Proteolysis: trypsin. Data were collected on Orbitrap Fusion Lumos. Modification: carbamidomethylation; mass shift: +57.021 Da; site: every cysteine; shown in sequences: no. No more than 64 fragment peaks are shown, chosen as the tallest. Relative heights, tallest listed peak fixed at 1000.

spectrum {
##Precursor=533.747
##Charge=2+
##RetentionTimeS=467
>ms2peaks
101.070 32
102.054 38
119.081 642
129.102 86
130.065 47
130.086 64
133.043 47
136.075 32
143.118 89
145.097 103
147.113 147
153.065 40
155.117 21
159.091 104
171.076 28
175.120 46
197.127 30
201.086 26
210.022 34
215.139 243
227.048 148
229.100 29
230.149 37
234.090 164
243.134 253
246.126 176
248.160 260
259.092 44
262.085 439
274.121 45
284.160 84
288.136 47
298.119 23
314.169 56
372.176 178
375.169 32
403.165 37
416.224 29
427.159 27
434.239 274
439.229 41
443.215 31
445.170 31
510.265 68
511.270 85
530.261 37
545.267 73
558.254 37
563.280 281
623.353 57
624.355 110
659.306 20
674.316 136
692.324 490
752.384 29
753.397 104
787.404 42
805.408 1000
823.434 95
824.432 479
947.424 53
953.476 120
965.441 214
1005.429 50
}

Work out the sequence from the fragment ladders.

The precursor at m/z 533.747 with charge 2+ has a neutral mass of 1065.479 Da.

y ions, from the C-terminus, starting at water plus a proton (19.018):
y1 147.113: +128.095 = K
y2 248.160: +101.047 = T
y3 434.239: +186.079 = W
y4 563.280: +129.041 = E
y5 692.324: +129.044 = E
y6 805.408: +113.084 = L/I
y7 965.441: +160.033 = C(+57.02)
From the last y ion up to MH+: 101.05 = T

The b ladder begins at 1.007 (a proton) and is read from the N-terminus:
b2 262.085: +261.078 = a mass that would fit C(+57.02) + T, or M(+15.99) + N
b3 375.169: +113.084 = L/I

The matched sequence, TCLEEWTK, has a theoretical mass of 1065.480 Da. These steps cannot tell L from I.

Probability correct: 99%
Matched peaks: 147.113 y1 +K | 248.160 y2 +T | 434.239 y3 +W | 563.280 y4 +E | 692.324 y5 +E | 805.408 y6 +L | 965.441 y7 +C | 262.085 b2 +TC | 375.169 b3 +L | 129.102 y1-H2O | 130.086 y1-NH3 | 230.149 y2-H2O | 545.267 y4-H2O | 674.316 y5-H2O | 787.404 y6-H2O | 947.424 y7-H2O | 234.090 a2 | 215.139 LE-CO internal | 243.134 LE internal | 246.126 CL-CO internal | 259.092 EE internal | 274.121 CL internal | 288.136 WT internal | 372.176 LEE internal | 403.165 CLE internal | 427.159 EEW-H2O internal | 445.170 EEW internal | 558.254 LEEW internal | 102.054 Imm-E | 133.043 Imm-C(cam) | 159.091 Imm-W